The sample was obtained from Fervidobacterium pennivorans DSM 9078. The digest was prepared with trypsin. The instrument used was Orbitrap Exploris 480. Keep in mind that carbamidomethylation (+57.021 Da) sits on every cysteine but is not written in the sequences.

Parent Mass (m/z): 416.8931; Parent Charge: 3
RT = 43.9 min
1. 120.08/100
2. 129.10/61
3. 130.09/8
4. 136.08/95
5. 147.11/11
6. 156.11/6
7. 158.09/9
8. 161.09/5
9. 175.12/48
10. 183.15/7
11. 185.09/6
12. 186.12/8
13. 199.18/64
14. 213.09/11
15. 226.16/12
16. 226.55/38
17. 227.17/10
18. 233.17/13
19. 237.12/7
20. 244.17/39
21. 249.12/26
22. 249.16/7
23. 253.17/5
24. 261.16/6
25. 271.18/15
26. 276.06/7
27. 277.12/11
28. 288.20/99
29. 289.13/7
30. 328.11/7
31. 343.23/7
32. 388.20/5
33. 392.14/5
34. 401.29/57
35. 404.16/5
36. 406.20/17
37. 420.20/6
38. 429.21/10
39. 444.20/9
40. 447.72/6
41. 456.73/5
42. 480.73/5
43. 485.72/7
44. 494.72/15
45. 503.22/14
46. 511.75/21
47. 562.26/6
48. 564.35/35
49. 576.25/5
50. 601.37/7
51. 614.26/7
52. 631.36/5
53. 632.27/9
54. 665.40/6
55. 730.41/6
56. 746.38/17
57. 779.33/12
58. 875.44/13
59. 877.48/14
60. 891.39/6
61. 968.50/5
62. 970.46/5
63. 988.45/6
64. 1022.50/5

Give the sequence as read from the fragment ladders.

From precursor m/z 416.8931 and charge 3+, the neutral mass comes to 1247.657 Da.

y series | from C-terminus | start H2O + H+ (19.018):
y1 147.11: +128.09 = K
y2 244.17: +97.06 = P
y3 343.23: +99.06 = V
y5 631.36: +288.13 = possibly C(+57.02) + K
y6 746.38: +115.02 = D
y7 875.44: +129.06 = E
y8 1022.50: +147.06 = F
Remaining mass between the last y ion and MH+: 226.16 = maybe L/I + L/I

Result: [226.16]FED[288.13]VPK, incomplete where a mass is shown.

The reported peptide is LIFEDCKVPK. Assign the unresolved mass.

226.16 = LI (calculated 226.168)
288.13 = C(+57.02)K (calculated 288.126)
The peptide's calculated mass is 1247.658 Da.

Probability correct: 99%
Interpreted peaks:
  120.08 imm. F
  129.10 y1-18
  130.09 y1-17
  147.11 y1
  199.18 a2
  226.16 y2-18
  227.17 b2
  244.17 y2
  343.23 y3
  388.20 int. CKV
  392.14 int. FED
  404.16 int. DCK
  429.21 y7-18(2+)
  503.22 int. DCKV
  511.75 y8(2+)
  631.36 y5
  746.38 y6
  875.44 y7
  1022.50 y8